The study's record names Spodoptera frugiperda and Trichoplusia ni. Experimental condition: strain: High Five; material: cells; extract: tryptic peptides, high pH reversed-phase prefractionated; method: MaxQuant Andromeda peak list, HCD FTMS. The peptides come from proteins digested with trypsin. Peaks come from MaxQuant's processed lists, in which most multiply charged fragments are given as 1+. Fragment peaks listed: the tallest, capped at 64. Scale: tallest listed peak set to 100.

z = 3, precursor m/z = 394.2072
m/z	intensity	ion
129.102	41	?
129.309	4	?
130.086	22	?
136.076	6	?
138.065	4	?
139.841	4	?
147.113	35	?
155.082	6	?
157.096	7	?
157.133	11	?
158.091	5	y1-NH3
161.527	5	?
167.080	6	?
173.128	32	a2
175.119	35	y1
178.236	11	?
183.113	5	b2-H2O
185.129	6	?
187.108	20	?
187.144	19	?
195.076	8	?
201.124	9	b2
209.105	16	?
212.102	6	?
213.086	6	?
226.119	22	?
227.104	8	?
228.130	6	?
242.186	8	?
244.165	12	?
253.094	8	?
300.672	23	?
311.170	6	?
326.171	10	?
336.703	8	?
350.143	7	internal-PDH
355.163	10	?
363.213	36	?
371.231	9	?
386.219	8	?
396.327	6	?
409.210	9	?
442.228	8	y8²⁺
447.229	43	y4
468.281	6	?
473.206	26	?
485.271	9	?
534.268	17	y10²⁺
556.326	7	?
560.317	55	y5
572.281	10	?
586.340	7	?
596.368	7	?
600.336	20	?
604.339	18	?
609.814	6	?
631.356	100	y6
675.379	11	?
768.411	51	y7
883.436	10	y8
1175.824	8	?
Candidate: ISPDHALSGQR
Est. probability: 0.99
Modifications: none
Molecular formula: C49H81N17O17
Theoretical neutral mass: 1179.5996 Da
Mass error: +0.1 ppm
Backbone bonds with an ion: 8 of 10
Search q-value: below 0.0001
Observed mass: 1179.600 Da